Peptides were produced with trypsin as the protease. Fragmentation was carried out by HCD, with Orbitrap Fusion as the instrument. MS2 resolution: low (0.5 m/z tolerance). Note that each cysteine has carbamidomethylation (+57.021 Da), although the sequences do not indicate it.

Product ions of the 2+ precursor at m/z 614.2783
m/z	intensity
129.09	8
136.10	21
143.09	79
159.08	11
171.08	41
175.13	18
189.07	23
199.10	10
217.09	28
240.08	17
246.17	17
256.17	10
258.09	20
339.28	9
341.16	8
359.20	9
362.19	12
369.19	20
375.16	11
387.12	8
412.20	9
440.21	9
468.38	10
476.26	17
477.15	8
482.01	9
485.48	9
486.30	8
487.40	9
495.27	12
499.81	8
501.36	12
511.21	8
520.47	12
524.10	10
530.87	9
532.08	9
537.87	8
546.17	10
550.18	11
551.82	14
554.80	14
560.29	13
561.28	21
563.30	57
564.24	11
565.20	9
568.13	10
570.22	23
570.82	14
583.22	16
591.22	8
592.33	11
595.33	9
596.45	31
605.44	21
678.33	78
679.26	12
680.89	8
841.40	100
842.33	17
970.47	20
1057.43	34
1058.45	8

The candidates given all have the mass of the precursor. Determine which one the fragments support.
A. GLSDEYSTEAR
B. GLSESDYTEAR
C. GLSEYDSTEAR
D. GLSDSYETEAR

Answer: C

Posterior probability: 0.99
Fragment ions: 136.10 (Y immonium); 143.09 (a2); 171.08 (b2); 175.13 (y1); 240.08 (b3-H2O); 246.17 (y2); 258.09 (b3); 359.20 (a4); 369.19 (b4-H2O); 375.16 (y3); 387.12 (b4); 476.26 (y4); 550.18 (b5); 563.30 (y5); 564.24 (y5 M+1); 605.44 (p-H2O++); 678.33 (y6); 679.26 (y6 M+1); 841.40 (y7); 842.33 (y7 M+1); 970.47 (y8); 1057.43 (y9); 1058.45 (y9 M+1)